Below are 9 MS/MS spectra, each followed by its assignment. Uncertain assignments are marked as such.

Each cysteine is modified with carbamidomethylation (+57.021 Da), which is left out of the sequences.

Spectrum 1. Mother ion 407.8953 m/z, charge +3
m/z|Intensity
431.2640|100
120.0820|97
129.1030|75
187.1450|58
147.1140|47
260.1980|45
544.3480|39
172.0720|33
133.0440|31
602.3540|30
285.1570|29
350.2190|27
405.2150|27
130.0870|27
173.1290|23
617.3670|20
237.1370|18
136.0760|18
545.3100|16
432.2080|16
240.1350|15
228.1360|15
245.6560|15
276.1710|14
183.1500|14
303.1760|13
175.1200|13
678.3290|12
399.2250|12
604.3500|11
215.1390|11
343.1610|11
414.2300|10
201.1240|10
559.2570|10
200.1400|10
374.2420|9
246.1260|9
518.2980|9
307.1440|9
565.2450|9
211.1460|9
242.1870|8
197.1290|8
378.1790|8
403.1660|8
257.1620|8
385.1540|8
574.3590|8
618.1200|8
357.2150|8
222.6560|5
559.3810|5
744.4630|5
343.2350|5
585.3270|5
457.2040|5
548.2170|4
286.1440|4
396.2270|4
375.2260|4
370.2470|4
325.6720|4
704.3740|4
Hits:
1) FKELCIGNLK: 50%
2) FKELCLGNLK: 50%
These differ only by I and L, which have the same mass.
Neutral mass: 1220.664 Da
Annotation under the best match: y4 431.2640; imm(F) 120.0820; y1-H2O 129.1030; y1 147.1140; y2 260.1980; y5 544.3480; imm(C(cam)) 133.0440; internal IGN 285.1570; b3 405.2150; y1-NH3 130.0870; b2 276.1710; b5 678.3290; y4-NH3 414.2300; y3 374.2420; b4 518.2980; y2-H2O 242.1870; internal ELC 403.1660; internal ELC-H2O 385.1540; y3-NH3 357.2150; y6 704.3740

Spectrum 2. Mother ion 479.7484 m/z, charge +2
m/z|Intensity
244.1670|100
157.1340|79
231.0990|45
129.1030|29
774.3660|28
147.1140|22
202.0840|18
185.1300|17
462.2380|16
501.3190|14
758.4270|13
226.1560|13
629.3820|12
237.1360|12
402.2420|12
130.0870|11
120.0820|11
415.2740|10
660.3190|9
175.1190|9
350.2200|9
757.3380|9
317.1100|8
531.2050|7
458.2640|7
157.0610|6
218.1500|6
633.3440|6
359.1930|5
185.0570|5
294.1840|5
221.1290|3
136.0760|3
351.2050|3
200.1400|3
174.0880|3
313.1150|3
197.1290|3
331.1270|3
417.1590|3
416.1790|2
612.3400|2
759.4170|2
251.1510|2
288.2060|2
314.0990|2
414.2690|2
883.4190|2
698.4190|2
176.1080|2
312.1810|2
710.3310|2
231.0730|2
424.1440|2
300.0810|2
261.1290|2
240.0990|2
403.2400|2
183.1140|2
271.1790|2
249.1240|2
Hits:
1) AINSDVDPK: 99%
Molecular formula: C40H67N11O16
Precursor mass error: +5.8 ppm
Matched intensity: 59%
Neutral mass: 957.482 Da
Annotation: y2 244.1670; a2 157.1340; y1-H2O 129.1030; y7 774.3660; y1 147.1140; internal NS 202.0840; b2 185.1300; y2-H2O 226.1560; y1-NH3 130.0870; y6 660.3190; y7-NH3 757.3380; internal NSD 317.1100; y4 458.2640; y3 359.1930; internal NS-CO 174.0880; internal NSDV 416.1790; a3 271.1790

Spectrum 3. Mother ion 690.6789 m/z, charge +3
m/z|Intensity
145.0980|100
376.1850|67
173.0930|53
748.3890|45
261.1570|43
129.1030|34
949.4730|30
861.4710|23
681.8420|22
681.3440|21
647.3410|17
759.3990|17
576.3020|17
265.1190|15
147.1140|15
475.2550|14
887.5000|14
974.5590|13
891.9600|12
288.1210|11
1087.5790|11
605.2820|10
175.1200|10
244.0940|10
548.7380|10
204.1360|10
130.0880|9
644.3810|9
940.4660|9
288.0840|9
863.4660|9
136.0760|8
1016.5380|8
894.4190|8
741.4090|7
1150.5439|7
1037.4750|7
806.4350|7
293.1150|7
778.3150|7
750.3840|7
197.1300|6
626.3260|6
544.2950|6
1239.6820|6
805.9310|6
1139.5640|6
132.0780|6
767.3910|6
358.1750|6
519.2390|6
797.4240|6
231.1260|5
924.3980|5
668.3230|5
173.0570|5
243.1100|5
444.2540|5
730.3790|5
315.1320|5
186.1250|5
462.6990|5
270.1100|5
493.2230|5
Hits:
1) AEQYAKEYAEKDNELIR: 90%
Molecular formula: C90H140N24O32
Precursor mass error: +4.0 ppm
Matched intensity: 23%
Neutral mass: 2069.015 Da
Annotation: a2 173.0930; y11-NH3²⁺ 681.8420; y11-H2O²⁺ 681.3440; y6 759.3990; y7 887.5000; y9 1087.5790; y1 175.1200; y5 644.3810; imm(Y) 136.0760; y8 1016.5380; b9-NH3 1037.4750; y9²⁺ 544.2950; internal KDN 358.1750; b9-NH3²⁺ 519.2390; y7²⁺ 444.2540

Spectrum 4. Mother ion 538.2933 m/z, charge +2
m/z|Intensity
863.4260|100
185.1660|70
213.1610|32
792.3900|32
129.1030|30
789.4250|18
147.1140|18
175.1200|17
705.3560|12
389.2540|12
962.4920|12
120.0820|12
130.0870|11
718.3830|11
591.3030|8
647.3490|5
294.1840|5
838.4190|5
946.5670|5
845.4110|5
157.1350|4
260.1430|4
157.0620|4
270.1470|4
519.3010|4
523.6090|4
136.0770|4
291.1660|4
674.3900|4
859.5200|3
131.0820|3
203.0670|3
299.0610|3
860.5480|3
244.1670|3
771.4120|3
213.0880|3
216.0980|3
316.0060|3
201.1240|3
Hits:
1) LVASNSDITR: 99%
Molecular formula: C44H78N14O17
Precursor mass error: +4.7 ppm
Matched intensity: 60%
Protein: (thale cress) hypothetical protein (At3g62810, A0A384KE42)
Residues: 44-53
Neutral mass: 1074.572 Da
Annotation: y8 863.4260; a2 185.1660; b2 213.1610; y7 792.3900; y1 175.1200; y6 705.3560; y3 389.2540; y9 962.4920; y8-H2O 845.4110; internal SD 203.0670

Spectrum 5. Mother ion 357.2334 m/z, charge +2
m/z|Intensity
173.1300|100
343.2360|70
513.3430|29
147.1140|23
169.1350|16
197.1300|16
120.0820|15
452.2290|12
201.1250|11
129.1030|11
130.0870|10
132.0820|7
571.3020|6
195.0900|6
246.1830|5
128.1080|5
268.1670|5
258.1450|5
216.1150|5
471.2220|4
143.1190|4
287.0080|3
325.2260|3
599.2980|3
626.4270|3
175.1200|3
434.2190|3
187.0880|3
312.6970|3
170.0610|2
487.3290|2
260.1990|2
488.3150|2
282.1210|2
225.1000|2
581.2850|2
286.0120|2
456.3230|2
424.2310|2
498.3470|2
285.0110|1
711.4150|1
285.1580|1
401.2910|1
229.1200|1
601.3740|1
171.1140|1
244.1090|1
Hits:
1) SLGIPVK: 99%
Molecular formula: C33H60N8O9
Precursor mass error: +5.5 ppm
Matched intensity: 75%
Neutral mass: 712.452 Da
Annotation: a2 173.1300; y3 343.2360; y5 513.3430; y1 147.1140; internal PV-CO 169.1350; internal PV 197.1300; b2 201.1250; y1-H2O 129.1030; y1-NH3 130.0870; y2 246.1830; internal GIP 268.1670; b3 258.1450; internal LG-CO 143.1190; y3-H2O 325.2260; y6 626.4270; y4 456.3230; internal LG 171.1140

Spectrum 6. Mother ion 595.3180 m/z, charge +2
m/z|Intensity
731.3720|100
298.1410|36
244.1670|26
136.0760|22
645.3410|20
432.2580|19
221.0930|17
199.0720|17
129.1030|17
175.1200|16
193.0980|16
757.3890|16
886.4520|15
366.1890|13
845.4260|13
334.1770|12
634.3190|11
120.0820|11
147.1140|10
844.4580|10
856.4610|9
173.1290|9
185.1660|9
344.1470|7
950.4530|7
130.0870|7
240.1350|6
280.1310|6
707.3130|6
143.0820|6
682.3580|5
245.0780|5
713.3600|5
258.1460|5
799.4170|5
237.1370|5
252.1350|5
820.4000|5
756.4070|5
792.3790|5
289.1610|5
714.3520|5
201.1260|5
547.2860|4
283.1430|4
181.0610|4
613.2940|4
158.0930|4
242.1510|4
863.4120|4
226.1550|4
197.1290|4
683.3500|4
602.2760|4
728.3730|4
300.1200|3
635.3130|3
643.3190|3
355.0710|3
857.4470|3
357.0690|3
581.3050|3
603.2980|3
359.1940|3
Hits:
1) GYLVGNGVADPK: 99%
Molecular formula: C53H84N14O17
Precursor mass error: +6.3 ppm
Matched intensity: 27%
Neutral mass: 1188.621 Da
Annotation: y2 244.1670; imm(Y) 136.0760; b2 221.0930; y1-H2O 129.1030; a2 193.0980; y8 757.3890; b3 334.1770; y1 147.1140; y9 856.4610; y1-NH3 130.0870; y7-H2O 682.3580; y2-H2O 226.1550; b7-H2O 643.3190; y3 359.1940

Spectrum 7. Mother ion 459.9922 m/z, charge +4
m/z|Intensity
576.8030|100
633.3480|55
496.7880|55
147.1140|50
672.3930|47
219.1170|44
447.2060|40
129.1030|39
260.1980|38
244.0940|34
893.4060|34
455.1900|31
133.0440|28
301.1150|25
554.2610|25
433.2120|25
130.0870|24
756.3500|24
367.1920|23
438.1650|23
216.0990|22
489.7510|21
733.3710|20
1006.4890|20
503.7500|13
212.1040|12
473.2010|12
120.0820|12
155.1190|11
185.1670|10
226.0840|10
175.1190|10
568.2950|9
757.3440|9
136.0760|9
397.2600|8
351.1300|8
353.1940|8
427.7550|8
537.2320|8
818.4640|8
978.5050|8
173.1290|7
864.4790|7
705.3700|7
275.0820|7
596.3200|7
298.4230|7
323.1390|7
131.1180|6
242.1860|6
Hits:
1) NEGATVLCGGVRPEHLK: 99%
Molecular formula: C77H129N25O25S
Precursor mass error: +4.6 ppm
Matched intensity: 54%
Protein: Aminoaldehyde dehydrogenase ALDH10A9, peroxisomal (ALDH10A9, Q9STS1)
Residues: 354-370
Neutral mass: 1835.940 Da
Annotation: y10²⁺ 576.8030; y11²⁺ 633.3480; y9²⁺ 496.7880; y1 147.1140; y1-H2O 129.1030; y2 260.1980; b2 244.0940; b5-H2O 455.1900; imm(C(cam)) 133.0440; b3 301.1150; b6-H2O 554.2610; y1-NH3 130.0870; a2 216.0990; b5 473.2010; b2-H2O 226.0840; y10-NH3²⁺ 568.2950; y3 397.2600; internal CGG 275.0820; y2-H2O 242.1860

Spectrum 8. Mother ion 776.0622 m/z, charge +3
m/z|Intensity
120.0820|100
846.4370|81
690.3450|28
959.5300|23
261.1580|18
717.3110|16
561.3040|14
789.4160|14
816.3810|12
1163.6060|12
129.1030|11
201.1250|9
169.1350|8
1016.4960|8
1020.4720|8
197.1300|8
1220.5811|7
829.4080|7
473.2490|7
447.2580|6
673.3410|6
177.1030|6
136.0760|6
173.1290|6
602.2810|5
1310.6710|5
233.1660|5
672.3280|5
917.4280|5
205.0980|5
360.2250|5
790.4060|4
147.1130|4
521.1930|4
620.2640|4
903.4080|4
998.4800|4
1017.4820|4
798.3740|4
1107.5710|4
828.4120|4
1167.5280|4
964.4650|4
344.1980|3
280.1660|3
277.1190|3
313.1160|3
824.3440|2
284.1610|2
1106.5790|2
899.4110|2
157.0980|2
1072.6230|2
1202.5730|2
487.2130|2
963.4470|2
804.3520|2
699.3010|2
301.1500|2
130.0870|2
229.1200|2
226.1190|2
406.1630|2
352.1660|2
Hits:
1) LSPVFEEDVFGFLGVENSVNK: 99%
Molecular formula: C107H160N24O34
Precursor mass error: +5.1 ppm
Matched intensity: 83%
Neutral mass: 2325.165 Da
Annotation: imm(F) 120.0820; y8 846.4370; y6 690.3450; y9 959.5300; y2 261.1580; internal PVFEED 717.3110; y5 561.3040; y7 789.4160; y11 1163.6060; y1-H2O 129.1030; b2 201.1250; internal PV-CO 169.1350; b9 1016.4960; internal PV 197.1300; b11 1220.5811; y8-NH3 829.4080; y4 447.2580; internal FG-CO 177.1030; a2 173.1290; internal PVFEE 602.2810; y12 1310.6710; y6-H2O 672.3280; b8 917.4280; internal FG 205.0980; y3 360.2250; y1 147.1130; internal FEED 521.1930; b9-H2O 998.4800; y8-H2O 828.4120; internal PVF 344.1980; b3-H2O 280.1660; internal FE 277.1190; internal SPV 284.1610; y10 1106.5790; b8-H2O 899.4110; internal GV 157.0980; b11-H2O 1202.5730; internal NSV 301.1500; y1-NH3 130.0870; internal VE 229.1200; internal FEE 406.1630; internal FGF 352.1660

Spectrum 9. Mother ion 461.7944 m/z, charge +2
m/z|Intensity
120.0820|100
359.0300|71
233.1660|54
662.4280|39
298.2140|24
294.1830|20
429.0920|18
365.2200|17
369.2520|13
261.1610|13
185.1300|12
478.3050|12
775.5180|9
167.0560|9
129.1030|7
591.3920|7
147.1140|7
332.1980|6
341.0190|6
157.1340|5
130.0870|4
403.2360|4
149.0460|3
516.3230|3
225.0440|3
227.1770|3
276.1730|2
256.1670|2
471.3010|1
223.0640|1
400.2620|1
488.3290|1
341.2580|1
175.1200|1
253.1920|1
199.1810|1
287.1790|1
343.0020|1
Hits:
1) FLALLAFK: 99%
Molecular formula: C48H75N9O9
Precursor mass error: +5.9 ppm
Matched intensity: 73%
Neutral mass: 921.574 Da
Annotation: imm(F) 120.0820; a2 233.1660; y6 662.4280; internal LAL 298.2140; y2 294.1830; y3 365.2200; internal ALLA 369.2520; b2 261.1610; internal LA 185.1300; y4 478.3050; y7 775.5180; y1-H2O 129.1030; y5 591.3920; y1 147.1140; b3 332.1980; internal LA-CO 157.1340; y1-NH3 130.0870; internal LL 227.1770; y2-H2O 276.1730; internal LL-CO 199.1810

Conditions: Taxonomy: Arabidopsis thaliana. Proteolysis was carried out with trypsin. Acquisition was done on Q Exactive.